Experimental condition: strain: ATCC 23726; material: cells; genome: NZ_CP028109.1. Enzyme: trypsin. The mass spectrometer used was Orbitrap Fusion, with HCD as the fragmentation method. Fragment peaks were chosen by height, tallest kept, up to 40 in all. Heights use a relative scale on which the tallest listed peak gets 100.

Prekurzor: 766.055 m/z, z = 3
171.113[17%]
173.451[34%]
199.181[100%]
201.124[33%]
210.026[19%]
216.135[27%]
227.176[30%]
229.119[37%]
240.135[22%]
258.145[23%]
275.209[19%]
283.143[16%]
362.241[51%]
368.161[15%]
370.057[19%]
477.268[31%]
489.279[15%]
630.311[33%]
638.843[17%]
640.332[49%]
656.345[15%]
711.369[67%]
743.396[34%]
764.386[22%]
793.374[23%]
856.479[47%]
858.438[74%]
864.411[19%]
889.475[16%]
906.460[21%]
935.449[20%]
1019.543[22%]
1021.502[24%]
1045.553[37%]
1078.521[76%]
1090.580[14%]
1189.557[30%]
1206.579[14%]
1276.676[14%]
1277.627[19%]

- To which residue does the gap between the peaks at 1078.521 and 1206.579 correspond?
  The gap equals 128.058 and corresponds to glutamine (Q), which has a residue mass of 128.059.

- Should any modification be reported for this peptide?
  No, none.

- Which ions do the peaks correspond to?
  a2 at 199.181; y9 at 1078.521; y7 at 858.438; y6 at 711.369; y3 at 362.241; y5 at 640.332; b8 at 856.479; DL internal at 229.119; b7 at 743.396; y11-H2O²⁺ at 630.311; DL-CO internal at 201.124; y4 at 477.268; y10-NH3 at 1189.557; b2 at 227.176; SK internal at 216.135; y8 at 1021.502; b9 at 1019.543; y11 at 1277.627; y2 at 275.209; IG internal at 171.113; GYF internal at 368.161; b10 at 1090.580; y10 at 1206.579

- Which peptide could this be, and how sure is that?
  IIGDKTDLYAQGYFAYDSKK, 0.99

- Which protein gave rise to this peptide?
  Pyruvate synthase (nifJ, D5RDA3), residues 441 to 460.

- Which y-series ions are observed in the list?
  y2, y3, y4, y5, y6, y7, y8, y9, y10 and y11.